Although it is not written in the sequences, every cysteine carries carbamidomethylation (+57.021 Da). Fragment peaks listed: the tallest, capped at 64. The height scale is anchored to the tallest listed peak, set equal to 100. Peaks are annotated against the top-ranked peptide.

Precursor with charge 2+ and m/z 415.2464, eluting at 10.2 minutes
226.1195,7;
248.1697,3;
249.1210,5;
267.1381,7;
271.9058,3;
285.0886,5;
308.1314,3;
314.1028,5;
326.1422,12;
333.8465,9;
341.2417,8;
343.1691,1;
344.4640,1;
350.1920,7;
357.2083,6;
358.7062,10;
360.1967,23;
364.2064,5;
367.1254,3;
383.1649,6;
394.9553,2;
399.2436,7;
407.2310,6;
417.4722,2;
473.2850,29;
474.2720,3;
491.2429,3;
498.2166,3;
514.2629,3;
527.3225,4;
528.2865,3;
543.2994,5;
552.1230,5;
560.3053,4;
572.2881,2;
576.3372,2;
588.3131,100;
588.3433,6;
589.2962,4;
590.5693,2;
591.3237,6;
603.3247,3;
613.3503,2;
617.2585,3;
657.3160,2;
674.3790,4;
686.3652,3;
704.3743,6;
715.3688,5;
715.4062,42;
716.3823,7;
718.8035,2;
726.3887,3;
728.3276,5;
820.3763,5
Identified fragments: 343.1691 -> y3-NH3 | 350.1920 -> y6-NH3 2+ | 357.2083 -> b3 | 358.7062 -> y6 2+ | 360.1967 -> y3 | 473.2850 -> y4 | 527.3225 -> b5 | 588.3131 -> y5
Proposed peptide: LKDIGQR
Posterior probability: 0.98
Matched intensity: 43% | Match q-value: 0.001 | Protein match: HATPase superfamily protein (CCNA_01083, A0A0H3C7A1) | Precursor neutral mass: 828.478 Da | Order taken from the database: Q6-R7

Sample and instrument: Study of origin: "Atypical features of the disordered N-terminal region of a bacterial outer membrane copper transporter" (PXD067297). Sample source (organism): Caulobacter vibrioides NA1000. The sample: strain: NA1000; medium: PYE. Protein cleavage by trypsin. MS instrument: timsTOF Pro.